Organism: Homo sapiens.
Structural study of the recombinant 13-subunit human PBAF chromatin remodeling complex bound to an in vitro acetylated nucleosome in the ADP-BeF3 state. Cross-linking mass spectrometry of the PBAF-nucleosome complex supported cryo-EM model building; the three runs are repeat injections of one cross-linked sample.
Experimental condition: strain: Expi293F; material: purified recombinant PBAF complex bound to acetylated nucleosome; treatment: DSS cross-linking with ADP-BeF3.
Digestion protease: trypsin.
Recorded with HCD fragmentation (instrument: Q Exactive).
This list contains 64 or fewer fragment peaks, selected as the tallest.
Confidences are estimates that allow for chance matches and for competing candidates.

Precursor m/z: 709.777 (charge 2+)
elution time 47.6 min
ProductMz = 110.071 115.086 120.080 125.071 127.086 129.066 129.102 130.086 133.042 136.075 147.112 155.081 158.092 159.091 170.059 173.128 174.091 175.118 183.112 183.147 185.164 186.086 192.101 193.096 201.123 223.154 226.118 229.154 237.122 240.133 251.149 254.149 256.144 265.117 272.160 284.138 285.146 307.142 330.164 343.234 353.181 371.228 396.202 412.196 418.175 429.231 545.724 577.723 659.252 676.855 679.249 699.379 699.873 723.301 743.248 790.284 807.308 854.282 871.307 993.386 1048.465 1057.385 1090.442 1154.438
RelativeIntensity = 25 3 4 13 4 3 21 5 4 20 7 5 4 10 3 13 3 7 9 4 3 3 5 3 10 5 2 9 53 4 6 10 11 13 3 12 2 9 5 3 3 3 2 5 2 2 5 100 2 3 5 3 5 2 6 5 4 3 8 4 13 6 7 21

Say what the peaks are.
- y1-H2O, 129.102
- y1-NH3, 130.086
- immonium C(cam), 133.042
- immonium Y, 136.075
- y1, 147.112
- immonium W, 159.091
- a2, 237.122
- internal PW-CO, 256.144
- b2, 265.117
- internal PW, 284.138
- y2, 307.142
- internal PWQ, 412.196
- y3-H2O, 418.175
- y8-CH4SO²⁺, 545.724
- y8²⁺, 577.723
- y9²⁺, 659.252
- y5-CH4SO, 679.249
- y5, 743.248
- y6-CH4SO, 807.308
- y6-NH3, 854.282
- y6, 871.307
- y7-CH4SO, 993.386
- y7, 1057.385
- y8-CH4SO, 1090.442
- y8, 1154.438

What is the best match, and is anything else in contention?
TYPWQC(cam)M(ox)EC(cam)K (0.99)

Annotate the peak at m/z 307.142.
The peak at m/z 307.142 comes from y2, that is, the last 2 residues (CK), charge 1+.

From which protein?
PHD finger protein 10 (PHF10, Q8WUB8), residues 425 to 434.

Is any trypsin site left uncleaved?
No missed sites.

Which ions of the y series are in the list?
y1, y2, y5, y6, y7, y8 and y9.